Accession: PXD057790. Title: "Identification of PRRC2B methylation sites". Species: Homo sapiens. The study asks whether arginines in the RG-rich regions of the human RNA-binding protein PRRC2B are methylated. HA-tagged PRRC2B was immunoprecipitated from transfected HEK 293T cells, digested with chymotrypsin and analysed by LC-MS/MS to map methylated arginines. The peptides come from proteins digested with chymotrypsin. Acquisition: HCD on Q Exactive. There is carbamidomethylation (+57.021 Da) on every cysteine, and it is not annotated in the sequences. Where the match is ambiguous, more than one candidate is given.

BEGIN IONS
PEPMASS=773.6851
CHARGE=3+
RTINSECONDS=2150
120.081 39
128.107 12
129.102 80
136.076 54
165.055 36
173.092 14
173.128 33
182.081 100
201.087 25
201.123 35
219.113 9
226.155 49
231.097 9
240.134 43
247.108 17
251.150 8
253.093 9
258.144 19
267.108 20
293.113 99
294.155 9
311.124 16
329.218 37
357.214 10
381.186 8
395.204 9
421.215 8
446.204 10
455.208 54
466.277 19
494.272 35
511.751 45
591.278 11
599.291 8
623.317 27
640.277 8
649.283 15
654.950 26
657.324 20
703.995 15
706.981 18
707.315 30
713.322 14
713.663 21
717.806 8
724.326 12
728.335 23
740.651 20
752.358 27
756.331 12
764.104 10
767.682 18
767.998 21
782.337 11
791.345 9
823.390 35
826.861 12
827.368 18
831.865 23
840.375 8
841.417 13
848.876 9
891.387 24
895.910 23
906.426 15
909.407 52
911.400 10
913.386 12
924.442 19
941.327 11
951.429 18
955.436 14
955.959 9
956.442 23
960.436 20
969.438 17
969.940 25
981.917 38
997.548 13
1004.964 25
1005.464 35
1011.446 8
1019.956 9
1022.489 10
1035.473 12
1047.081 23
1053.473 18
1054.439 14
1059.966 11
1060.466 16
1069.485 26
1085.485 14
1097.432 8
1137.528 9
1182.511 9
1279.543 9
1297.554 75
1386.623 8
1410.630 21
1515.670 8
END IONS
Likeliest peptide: VTGVHEEATEEDIHDKFAEY
Conf.: confident, 99%
Other possibilities: -
PTMs: none
Molecular formula: C101H147N25O38
Calculated mass: 2318.0339 Da
Error: -0.2 ppm
Share of listed intensity explained: 71%
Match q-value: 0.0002
Protein: RNA-binding protein 8A (RBM8A, Q9Y5S9)
Taxon: Homo sapiens
Annotation:
* 120.08 = immonium F
* 136.08 = immonium Y
* 173.09 = internal AT
* 173.13 = a2
* 182.08 = y1
* 201.09 = internal EA
* 201.12 = b2
* 219.11 = internal FA
* 231.10 = internal TE
* 240.13 = b3-18
* 251.15 = internal IH
* 253.09 = internal HD
* 258.14 = b3
* 267.11 = internal HE
* 293.11 = y2-18
* 294.16 = internal GVH
* 311.12 = y2
* 329.22 = a4
* 357.21 = b4
* 381.19 = internal HDK
* 395.20 = internal TGVH
* 446.20 = y7-18^2
* 455.21 = y7^2
* 466.28 = a5
* 494.27 = b5
* 511.75 = y8^2
* 623.32 = b6
* 640.28 = b12-18^2
* 649.28 = b12^2
* 657.32 = y5
* 706.98 = y18^3
* 707.32 = y18^3 iso1
* 752.36 = b7
* 767.68 = parent-18^3
* 768.00 = parent-17^3
* 823.39 = b8
* 831.87 = b15^2
* 848.88 = y14^2
* 891.39 = y7-18
* 895.91 = b16^2
* 906.43 = b9-18
* 909.41 = y7
* 913.39 = y15^2
* 924.44 = b9
* 960.44 = b17-18^2
* 969.44 = b17^2
* 969.94 = b17^2 iso1
* 981.92 = y16^2
* 1004.96 = b18^2
* 1005.46 = y8-17
* 1022.49 = y8
* 1035.47 = b10-18
* 1053.47 = b10
* 1059.97 = y18^2
* 1060.47 = y18^2 iso1
* 1069.49 = b19^2
* 1137.53 = y9
* 1182.51 = b11
* 1279.54 = b12-18
* 1297.55 = b12
* 1410.63 = b13